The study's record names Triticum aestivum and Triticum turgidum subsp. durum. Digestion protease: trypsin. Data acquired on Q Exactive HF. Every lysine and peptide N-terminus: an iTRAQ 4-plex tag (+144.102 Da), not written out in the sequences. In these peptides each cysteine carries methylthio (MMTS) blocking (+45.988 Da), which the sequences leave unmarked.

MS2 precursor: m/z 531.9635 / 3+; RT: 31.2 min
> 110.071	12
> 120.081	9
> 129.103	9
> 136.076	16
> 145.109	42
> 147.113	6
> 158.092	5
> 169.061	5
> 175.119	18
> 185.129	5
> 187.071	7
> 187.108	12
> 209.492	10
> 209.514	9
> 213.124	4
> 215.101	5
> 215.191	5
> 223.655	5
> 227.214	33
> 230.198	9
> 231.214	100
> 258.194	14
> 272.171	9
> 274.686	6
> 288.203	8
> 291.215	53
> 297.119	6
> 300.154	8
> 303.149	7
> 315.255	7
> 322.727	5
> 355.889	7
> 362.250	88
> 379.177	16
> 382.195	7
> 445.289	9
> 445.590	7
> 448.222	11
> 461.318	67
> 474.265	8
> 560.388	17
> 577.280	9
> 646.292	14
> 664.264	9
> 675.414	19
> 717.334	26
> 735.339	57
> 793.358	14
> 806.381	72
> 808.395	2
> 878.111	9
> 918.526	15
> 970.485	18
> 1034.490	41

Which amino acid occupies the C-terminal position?
Lysine, symbol K.

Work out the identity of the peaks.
{"291.215": "y1 +K", "362.250": "y2 +A", "461.318": "y3 +V", "560.388": "y4 +V", "675.414": "y5 +D", "379.177": "b2 +SM[+15.9949]", "577.280": "b4 +PT", "735.339": "b6 +SA", "806.381": "b7 +A", "1034.490": "b9 +LD", "646.292": "b5-H2O", "717.334": "b6-H2O", "185.129": "int. AL", "187.108": "int. DV-CO", "215.101": "int. DV", "300.154": "int. ALD", "145.109": "tag ion"}

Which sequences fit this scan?
- SM[+15.9949]PTSAALDVVAK - very strong

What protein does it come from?
phosphoglucomutase (alpha-D-glucose-1,6-bisphosphate-dependent) (TRITD_4Av1G192620, A0A9R0W376, Triticum turgidum), residues 414 to 426 (shared; other genes: 5).

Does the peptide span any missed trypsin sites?
The peptide contains none.